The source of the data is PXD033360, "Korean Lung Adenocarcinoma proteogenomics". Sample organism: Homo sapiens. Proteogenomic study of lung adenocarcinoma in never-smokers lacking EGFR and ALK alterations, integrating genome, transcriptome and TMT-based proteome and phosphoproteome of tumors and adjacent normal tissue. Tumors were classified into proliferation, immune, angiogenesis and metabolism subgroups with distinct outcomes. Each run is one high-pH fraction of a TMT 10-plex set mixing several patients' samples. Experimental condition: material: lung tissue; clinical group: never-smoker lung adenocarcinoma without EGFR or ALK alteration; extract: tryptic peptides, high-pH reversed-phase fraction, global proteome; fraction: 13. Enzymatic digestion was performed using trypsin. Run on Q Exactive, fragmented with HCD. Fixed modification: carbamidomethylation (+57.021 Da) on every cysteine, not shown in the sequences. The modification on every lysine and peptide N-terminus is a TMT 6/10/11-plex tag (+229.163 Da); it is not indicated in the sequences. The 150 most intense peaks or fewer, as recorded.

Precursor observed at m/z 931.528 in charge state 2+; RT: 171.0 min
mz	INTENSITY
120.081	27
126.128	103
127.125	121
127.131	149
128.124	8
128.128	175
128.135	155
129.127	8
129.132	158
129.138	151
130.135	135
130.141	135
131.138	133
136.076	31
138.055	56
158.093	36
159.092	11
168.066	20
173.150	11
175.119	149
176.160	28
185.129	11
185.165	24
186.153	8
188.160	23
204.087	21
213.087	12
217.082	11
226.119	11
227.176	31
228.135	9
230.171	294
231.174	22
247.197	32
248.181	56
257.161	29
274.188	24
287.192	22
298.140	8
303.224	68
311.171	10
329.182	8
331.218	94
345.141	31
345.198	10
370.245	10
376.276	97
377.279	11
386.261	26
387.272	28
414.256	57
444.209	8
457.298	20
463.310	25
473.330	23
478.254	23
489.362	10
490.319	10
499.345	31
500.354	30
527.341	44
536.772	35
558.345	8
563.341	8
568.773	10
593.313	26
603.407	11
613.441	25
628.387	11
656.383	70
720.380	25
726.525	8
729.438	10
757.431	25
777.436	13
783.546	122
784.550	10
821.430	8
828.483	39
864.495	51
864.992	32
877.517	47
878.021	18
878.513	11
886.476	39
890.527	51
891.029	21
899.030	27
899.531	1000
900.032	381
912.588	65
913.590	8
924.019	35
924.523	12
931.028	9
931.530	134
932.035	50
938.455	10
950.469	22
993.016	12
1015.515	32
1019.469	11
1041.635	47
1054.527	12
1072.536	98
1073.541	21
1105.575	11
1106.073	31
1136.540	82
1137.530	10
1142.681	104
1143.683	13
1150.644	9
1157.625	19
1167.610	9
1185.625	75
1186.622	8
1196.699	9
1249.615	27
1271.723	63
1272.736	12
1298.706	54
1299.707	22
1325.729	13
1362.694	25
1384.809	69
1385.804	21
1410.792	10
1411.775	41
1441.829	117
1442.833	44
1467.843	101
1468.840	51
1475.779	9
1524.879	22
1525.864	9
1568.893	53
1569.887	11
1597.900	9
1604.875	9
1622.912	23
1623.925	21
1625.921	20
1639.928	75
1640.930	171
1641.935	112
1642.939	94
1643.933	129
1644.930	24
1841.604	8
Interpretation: TM[+15.9949]LETEEGILLLVR
Match confidence: very high, 99%
PTMs: oxidation on M2
Molecular formula: C79[13C]4H145N18[15N]O26S
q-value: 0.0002
Order taken from the database: none
Assigned peaks: 175.119 = y1, 274.188 = y2, 387.272 = y3, 500.354 = y4, 613.441 = y5, 726.525 = y6, 783.546 = y7, 912.588 = y8, 1041.635 = y9, 1142.681 = y10, 1271.723 = y11, 1384.809 = y12, 331.218 = b1, 478.254 = b2, 720.380 = b4, 821.430 = b5, 950.469 = b6, 1136.540 = b8, 1249.615 = b9, 1362.694 = b10, 1475.779 = b11, 158.093 = y1-17, 257.161 = y2-17, 370.245 = y3-17, 1467.843 = y13-64, 414.256 = b2-64, 527.341 = b3-64, 656.383 = b4-64, 757.431 = b5-64, 886.476 = b6-64, 1015.515 = b7-64, 1072.536 = b8-64, 1185.625 = b9-64, 1298.706 = b10-64, 1524.879 = b12-64, 303.224 = a1, 563.341 = a3, 899.531 = precursor-64(2+), 931.530 = precursor(2+), 230.171 = cleaved tag, 126.128 = reporter ion, 127.125 = reporter ion, 127.131 = reporter ion, 128.124 = reporter ion, 128.128 = reporter ion, 128.135 = reporter ion, 129.127 = reporter ion, 129.132 = reporter ion, 129.138 = reporter ion, 130.135 = reporter ion, 130.141 = reporter ion, 131.138 = reporter ion, 231.174 = cleaved tag 13C, 784.550 = y7 13C, 900.032 = precursor-64(2+) 13C, 913.590 = y8 13C, 932.035 = precursor(2+) 13C, 1073.541 = b8-64 13C, 1143.683 = y10 13C, 1186.622 = b9-64 13C, 1272.736 = y11 13C, 1299.707 = b10-64 13C, 1385.804 = y12 13C, 1468.840 = y13-64 13C